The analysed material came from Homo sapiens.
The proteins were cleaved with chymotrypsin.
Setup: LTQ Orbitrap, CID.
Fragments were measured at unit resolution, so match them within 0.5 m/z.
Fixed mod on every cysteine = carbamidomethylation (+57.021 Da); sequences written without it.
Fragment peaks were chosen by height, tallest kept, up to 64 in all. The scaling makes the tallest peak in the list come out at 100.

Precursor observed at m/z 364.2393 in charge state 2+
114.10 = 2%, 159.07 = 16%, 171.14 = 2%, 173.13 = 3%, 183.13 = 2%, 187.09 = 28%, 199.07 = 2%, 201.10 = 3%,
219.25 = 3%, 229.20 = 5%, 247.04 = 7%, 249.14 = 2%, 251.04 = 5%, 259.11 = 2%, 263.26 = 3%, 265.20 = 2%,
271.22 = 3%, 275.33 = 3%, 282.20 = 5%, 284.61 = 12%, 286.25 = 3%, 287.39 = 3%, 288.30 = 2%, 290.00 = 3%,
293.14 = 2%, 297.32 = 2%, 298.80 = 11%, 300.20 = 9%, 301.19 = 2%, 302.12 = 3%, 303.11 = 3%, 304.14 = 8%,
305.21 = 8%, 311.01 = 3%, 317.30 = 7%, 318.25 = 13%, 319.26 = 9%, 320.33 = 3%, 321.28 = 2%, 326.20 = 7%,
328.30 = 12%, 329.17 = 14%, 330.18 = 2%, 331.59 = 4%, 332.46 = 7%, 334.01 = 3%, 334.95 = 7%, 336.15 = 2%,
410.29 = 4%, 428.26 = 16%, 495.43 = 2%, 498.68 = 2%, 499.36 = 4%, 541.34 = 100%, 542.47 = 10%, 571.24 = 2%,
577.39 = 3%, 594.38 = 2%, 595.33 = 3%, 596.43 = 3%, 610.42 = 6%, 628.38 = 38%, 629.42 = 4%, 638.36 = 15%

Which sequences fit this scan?
VSLKAPL 90%; else VSLPKLA 10%

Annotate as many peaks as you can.
114.10  y1-H2O
159.07  a2
187.09  b2
229.20  y2
298.80  b6++
300.20  y3 or b3
428.26  y4 or b4
499.36  b5
541.34  y5
542.47  y5 iso1
596.43  b6
610.42  y6-H2O
628.38  y6
629.42  y6 iso1

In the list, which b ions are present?
b2, b5 and b6.

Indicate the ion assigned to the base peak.
Peak at m/z 541.34, assigned y5: the last 5 residues (LKAPL), charge 1+.

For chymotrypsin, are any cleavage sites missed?
Cleavage did not occur after L3; the total is 1.

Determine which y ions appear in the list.
y2, y5 and y6.